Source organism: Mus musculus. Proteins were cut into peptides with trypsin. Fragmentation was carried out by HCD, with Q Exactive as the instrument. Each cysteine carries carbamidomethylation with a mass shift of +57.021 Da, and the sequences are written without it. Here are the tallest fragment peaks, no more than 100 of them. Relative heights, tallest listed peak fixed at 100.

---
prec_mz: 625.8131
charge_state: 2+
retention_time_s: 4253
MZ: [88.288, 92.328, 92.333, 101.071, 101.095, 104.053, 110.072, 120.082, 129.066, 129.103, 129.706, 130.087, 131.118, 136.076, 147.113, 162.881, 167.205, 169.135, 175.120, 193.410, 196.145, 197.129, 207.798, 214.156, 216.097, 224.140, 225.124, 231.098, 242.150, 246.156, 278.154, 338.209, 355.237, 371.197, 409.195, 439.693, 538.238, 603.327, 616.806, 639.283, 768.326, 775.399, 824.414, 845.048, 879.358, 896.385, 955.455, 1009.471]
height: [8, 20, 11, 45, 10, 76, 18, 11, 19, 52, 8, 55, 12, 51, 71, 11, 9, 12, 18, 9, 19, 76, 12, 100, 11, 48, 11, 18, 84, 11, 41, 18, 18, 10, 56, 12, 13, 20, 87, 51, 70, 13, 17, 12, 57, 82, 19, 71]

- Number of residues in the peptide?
  The peptide has 10 residues.

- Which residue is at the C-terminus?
  Lysine, K.

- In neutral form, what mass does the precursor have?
  The m/z less the proton mass (1.00728), all multiplied by 2, is 1249.612 Da.

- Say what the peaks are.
  101.071: a1
104.053: immonium M
129.103: y1-H2O
130.087: y1-NH3
147.113: y1
214.156: a2
224.140: b2-H2O
225.124: b2-NH3
231.098: int. ET
242.150: b2
278.154: y2
338.209: b3-NH3
355.237: b3
409.195: y3
439.693: y7-H2O^2+
538.238: y4
616.806: prec-H2O^2+
639.283: y5
768.326: y6
824.414: b7-H2O
879.358: y7-NH3
896.385: y7
955.455: b8-H2O
1009.471: y8

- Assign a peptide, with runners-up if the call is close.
  1. QLLQETEMMK: 99%

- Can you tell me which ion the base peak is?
  m/z 214.156 corresponds to a2, i.e. the first 2 residues (QL), charge 1+, minus CO.

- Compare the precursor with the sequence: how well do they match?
  From the calculated m/z, 625.8096, an error of +5.6 ppm follows.

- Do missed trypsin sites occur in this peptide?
  Zero.